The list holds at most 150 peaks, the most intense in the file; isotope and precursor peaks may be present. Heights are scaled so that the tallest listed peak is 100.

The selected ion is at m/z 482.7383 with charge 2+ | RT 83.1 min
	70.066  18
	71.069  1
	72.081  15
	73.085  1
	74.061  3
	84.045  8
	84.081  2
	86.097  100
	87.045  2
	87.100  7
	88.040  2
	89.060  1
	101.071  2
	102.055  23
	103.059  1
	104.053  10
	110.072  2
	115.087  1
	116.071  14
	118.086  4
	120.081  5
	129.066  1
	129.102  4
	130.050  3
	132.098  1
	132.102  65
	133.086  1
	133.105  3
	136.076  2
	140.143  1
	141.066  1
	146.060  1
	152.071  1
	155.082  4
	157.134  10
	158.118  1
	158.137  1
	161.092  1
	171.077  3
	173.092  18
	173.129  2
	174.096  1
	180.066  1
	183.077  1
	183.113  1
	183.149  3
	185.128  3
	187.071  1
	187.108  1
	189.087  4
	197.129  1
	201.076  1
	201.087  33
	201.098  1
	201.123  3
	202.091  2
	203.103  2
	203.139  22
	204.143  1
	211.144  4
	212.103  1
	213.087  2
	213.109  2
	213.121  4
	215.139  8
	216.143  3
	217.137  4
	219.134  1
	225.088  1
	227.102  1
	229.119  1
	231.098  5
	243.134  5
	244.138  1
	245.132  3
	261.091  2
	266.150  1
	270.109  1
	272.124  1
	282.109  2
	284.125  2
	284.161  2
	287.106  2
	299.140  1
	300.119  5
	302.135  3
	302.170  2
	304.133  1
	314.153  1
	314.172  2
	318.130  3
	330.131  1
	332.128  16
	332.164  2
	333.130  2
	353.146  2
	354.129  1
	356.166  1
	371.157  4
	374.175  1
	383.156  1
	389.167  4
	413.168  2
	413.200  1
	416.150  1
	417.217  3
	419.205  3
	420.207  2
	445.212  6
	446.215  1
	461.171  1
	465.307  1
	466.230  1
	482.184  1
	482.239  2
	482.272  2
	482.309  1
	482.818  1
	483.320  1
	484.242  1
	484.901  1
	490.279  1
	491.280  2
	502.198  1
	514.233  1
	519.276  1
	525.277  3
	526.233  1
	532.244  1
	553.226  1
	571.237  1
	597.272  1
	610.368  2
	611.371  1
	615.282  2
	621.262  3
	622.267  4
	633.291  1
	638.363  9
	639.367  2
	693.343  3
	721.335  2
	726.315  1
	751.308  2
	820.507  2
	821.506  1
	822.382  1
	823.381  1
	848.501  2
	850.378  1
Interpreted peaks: [(74.06, "imm(T)"), (84.05, "imm(E-H2O)"), (86.10, "imm(L/I)"), (87.10, "imm(L/I) 13C"), (102.06, "imm(E)"), (103.06, "imm(E) 13C"), (104.05, "imm(M)"), (132.10, "y1"), (133.11, "y1 13C"), (161.09, "int(ST-CO)"), (171.08, "int(ST-H2O)"), (173.09, "a2"), (173.13, "int(LS-CO)"), (174.10, "a2 13C"), (183.08, "b2-H2O"), (183.11, "int(LS-H2O)"), (185.13, "y2-H2O"), (189.09, "int(ST)"), (201.09, "b2"), (201.12, "int(LS)"), (202.09, "b2 13C"), (203.10, "int(TE-CO)"), (203.14, "y2"), (204.14, "y2 13C"), (213.09, "int(TE-H2O)"), (217.14, "int(ML-CO)"), (231.10, "int(TE)"), (245.13, "int(ML)"), (261.09, "int(EM)"), (284.13, "int(TEA-H2O)"), (284.16, "int(LST-H2O)"), (300.12, "int(STE-H2O)"), (302.14, "int(TEA)"), (302.17, "int(LST)"), (304.13, "a3"), (314.15, "int(MLS-H2O)"), (314.17, "y3-H2O"), (318.13, "int(STE)"), (332.13, "b3"), (332.16, "int(MLS)"), (333.13, "b3 13C"), (356.17, "int(EML-H2O)"), (374.18, "int(EML)"), (389.17, "int(STEA)"), (417.22, "a4"), (445.21, "b4"), (446.22, "b4 13C"), (514.23, "b5-H2O"), (532.24, "b5"), (615.28, "b6-H2O"), (633.29, "b6")]
Best candidate: AEMLSTEAL
Conf.: very high, 98%
Chemical formula: C40H69N9O16S
Theoretical neutral mass: 963.4583 Da
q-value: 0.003
Organism: Homo sapiens

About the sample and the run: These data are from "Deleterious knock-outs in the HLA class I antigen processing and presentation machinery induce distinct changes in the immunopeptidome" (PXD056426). Sample organism: Homo sapiens. The sample: strain: HAP1; material: cultured cells; extract: HLA class I immunopeptides (W6/32 immunoprecipitation). The analysis was done without digesting the sample with a protease. Tandem mass spectra were obtained on Q Exactive HF by means of HCD fragmentation.